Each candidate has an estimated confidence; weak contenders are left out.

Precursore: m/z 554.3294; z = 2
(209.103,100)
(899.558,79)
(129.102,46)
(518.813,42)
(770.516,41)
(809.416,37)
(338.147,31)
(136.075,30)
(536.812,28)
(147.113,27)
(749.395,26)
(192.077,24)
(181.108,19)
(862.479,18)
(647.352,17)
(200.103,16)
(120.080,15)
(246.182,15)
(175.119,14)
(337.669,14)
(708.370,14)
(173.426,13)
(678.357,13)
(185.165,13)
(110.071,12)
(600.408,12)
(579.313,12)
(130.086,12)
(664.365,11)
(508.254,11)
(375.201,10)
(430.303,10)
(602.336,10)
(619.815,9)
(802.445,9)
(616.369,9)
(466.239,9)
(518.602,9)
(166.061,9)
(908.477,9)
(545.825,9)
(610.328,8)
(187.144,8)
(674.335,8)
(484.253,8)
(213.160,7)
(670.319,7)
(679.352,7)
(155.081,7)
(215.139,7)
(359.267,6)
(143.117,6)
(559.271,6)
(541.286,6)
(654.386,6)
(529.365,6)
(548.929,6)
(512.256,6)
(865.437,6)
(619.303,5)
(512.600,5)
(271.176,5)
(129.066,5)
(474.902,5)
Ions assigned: y1 +K = 147.113; y2 +V = 246.182; y3 +L = 359.267; y4 +A = 430.303; y6 +AV = 600.408; y8 +GL = 770.516; y9 +E = 899.558; y10(2+) +H = 518.813; b2 +AH = 209.103; b3 +E = 338.147; b5 +GL = 508.254; b7 +AV = 678.357; b8 +A = 749.395; b8(2+) = 375.201; b9 +L = 862.479; y1-H2O = 129.102; y1-NH3 = 130.086; a2 = 181.108; int. LV-CO = 185.165; int. LV = 213.160; imm(H) = 110.071
Interpretation: AHEGLAVALVK
Confidence: 99%
Modifications: none | Elemental formula: C50H86N14O14 | Calculated mass: 1106.6448 Da | Explained intensity: 54% | Bond coverage: 8 of 10 | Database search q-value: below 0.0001 | Source protein: DJ-1 family protein (CLOSTASPAR_03029, C0D192) | Protein positions: 91-101 | Precursor neutral mass: 1106.644 Da

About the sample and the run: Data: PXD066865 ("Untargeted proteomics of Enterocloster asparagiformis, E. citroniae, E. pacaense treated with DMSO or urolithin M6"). Anaerobic cultures treated 4 h with 50 µM urolithin M6 or DMSO; cells pelleted, PBS-washed, sonicated in Tris/NaCl lysis buffer with protease inhibitors; soluble proteins analysed by untargeted LC-MS/MS on an Orbitrap Fusion. Sample details: material: cell lysate; treatment: vehicle (DMSO); time: 4 h. The digestion used trypsin. The instrument was Orbitrap Fusion.